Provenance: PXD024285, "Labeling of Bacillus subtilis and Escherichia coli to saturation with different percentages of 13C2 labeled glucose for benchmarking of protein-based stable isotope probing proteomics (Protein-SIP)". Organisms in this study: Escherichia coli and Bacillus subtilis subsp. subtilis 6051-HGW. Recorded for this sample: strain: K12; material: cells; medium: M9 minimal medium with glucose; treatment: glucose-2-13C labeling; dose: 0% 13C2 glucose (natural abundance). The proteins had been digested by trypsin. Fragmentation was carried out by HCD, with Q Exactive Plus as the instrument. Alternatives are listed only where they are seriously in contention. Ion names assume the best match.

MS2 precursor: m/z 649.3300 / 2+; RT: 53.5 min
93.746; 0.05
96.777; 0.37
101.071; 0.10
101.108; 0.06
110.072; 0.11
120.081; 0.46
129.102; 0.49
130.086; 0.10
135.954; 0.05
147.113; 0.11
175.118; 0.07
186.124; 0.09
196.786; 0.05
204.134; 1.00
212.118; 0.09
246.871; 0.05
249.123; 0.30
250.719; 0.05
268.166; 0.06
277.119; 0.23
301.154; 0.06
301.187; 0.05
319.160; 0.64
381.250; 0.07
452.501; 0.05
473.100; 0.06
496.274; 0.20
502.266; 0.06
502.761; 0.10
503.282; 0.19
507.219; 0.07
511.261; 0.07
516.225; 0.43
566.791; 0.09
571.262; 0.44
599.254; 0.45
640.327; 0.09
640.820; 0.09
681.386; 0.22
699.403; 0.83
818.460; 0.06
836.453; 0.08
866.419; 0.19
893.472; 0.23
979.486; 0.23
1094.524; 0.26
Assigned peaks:
147.11 y1
204.13 y2
319.16 y3
503.28 y5
699.40 y7
836.45 y8
893.47 y9
277.12 b2
599.25 b5
866.42 b8
979.49 b9
1094.52 b10
129.10 y1-H2O
130.09 y1-NH3
186.12 y2-H2O
502.76 y10-NH3 2+
566.79 y11-H2O 2+
249.12 a2
571.26 a5
640.33 precursor-H2O 2+
640.82 precursor-NH3 2+
268.17 internal PVA
381.25 internal PVAL
496.27 internal PVALN(deam)
101.07 immonium Q
101.11 immonium K
110.07 immonium H
120.08 immonium F
Top hit: FEQGHPVALN(deam)GK (near certain)
Molecular formula: C58H88N16O18
Theoretical neutral mass: 1296.6463 Da
Error: -0.6 ppm
Intensity explained: 79%
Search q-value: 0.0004
Protein match: Argininosuccinate synthase (argG, Q8X9M0)
Residues: 241-252
Species: Escherichia coli
Observed mass: 1296.645 Da
Residues the ladder does not order: F1-E2, P6-V7